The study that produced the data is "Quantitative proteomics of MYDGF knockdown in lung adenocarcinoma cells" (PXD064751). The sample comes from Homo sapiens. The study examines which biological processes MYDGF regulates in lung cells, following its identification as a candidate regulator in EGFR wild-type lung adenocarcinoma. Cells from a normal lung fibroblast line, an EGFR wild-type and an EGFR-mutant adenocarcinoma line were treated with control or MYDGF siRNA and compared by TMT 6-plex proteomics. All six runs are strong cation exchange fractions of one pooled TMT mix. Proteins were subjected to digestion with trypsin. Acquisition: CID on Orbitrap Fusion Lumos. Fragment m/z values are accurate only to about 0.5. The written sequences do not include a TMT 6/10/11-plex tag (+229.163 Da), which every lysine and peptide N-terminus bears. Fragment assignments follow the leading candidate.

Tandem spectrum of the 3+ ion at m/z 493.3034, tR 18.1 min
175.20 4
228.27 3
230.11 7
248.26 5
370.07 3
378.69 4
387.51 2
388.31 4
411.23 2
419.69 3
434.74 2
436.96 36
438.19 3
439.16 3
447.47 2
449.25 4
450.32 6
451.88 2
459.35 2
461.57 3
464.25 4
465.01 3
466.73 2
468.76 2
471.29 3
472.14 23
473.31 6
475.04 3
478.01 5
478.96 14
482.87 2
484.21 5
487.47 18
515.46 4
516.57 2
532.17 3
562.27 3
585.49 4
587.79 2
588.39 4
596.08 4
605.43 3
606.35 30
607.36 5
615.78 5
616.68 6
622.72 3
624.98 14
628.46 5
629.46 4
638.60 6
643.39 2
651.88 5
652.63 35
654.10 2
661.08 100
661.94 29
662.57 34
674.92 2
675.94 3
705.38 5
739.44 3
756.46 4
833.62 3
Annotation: 436.96 [y5++], 652.63 [b7++], 606.35 [b3+], 487.47 [p-H2O+++], 705.38 [b4+], 607.36 [b3+ iso1], 175.20 [y1+], 388.31 [b2+]
Peptide call: GTW(diox)VQLKR (prob. 90%)
PTMs: dioxidation on W3 | Elemental formula: C61[13C]8H114N16[15N]2O17 | Theoretical neutral mass: 1476.8818 Da | Error: +4.4 ppm | Matched intensity: 26% | Bonds covered: 4 of 7 | Protein match: Large ribosomal subunit protein eL21 (RPL21, P46778)